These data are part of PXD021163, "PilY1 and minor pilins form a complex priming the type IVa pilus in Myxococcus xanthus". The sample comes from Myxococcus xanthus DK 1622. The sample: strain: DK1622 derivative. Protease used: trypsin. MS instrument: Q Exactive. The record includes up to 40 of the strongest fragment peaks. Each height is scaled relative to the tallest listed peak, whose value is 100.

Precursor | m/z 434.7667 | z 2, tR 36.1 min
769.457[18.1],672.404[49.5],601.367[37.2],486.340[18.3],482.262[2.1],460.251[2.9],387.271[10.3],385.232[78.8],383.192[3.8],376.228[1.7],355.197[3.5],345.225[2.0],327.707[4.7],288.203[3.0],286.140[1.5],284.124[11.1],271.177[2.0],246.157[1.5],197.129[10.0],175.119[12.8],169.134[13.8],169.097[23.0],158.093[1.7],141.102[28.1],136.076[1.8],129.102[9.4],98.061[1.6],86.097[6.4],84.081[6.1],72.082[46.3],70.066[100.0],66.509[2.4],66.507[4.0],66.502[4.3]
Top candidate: VPADVVLR 99%
Elemental formula: C39H69N11O11
Calculated monoisotopic mass: 867.5178 Da
Mass error: +1.2 ppm
Share of listed intensity explained: 92%
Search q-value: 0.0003
From protein: Peptidase homolog, M20 family (MXAN_0255, Q1DFN7)
Residues: 278-285
Annotation:
769.457[18.1] "y7+",672.404[49.5] "y6+",601.367[37.2] "y5+",486.340[18.3] "y4+",482.262[2.1] "b5+",460.251[2.9] "?",387.271[10.3] "y3+",385.232[78.8] "y7++",383.192[3.8] "b4+",376.228[1.7] "y7-H2O++",355.197[3.5] "a4+",345.225[2.0] "?",327.707[4.7] "?",288.203[3.0] "y2+",286.140[1.5] "int. ADV",284.124[11.1] "int. PAD",271.177[2.0] "y2-NH3+",246.157[1.5] "?",197.129[10.0] "b2+",175.119[12.8] "y1+",169.134[13.8] "a2+",169.097[23.0] "int. PA",158.093[1.7] "y1-NH3+",141.102[28.1] "int. PA-CO",136.076[1.8] "?",129.102[9.4] "?",98.061[1.6] "?",86.097[6.4] "imm(L/I)",84.081[6.1] "?",72.082[46.3] "imm(V)",70.066[100.0] "imm(P)",66.509[2.4] "?",66.507[4.0] "?",66.502[4.3] "?"